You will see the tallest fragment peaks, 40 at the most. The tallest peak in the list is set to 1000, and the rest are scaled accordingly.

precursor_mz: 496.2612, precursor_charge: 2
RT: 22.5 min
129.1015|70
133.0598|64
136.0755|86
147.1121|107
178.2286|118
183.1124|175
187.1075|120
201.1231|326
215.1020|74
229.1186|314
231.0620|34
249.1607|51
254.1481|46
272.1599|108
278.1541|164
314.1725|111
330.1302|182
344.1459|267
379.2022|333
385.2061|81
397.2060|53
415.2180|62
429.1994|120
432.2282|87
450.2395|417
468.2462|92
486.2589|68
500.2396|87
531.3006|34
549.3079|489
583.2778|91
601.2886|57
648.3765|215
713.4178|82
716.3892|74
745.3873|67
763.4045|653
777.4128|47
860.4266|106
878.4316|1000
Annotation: y1 (147.1121), y2 (278.1541), y3 (379.2022), y4 (450.2395), y5 (549.3079), y6 (648.3765), y7 (763.4045), y8 (878.4316), b2 (229.1186), b3 (344.1459), y1-H2O (129.1015), y4-H2O (432.2282), y5-H2O (531.3006), y7-H2O (745.3873), y8-H2O (860.4266), a2 (201.1231), internal DV-CO (187.1075), internal DV (215.1020), internal DD (231.0620), internal VAT-H2O (254.1481), internal VAT (272.1599), internal DVV (314.1725), internal DDV (330.1302), internal DVVA (385.2061), internal DDVV (429.1994)
Peptide: IDDVVATMK
Probability correct: 0.99
Formula: C42H74N10O15S
Calculated mass: 990.5056 Da
Bond coverage: 8 of 8
Order not shown by the fragments: none

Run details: Taxon: Pyropia haitanensis. The sample: material: thalli; treatment: desiccation to 5% relative water content. Proteins were digested with trypsin. Acquired on Orbitrap Fusion Lumos with HCD.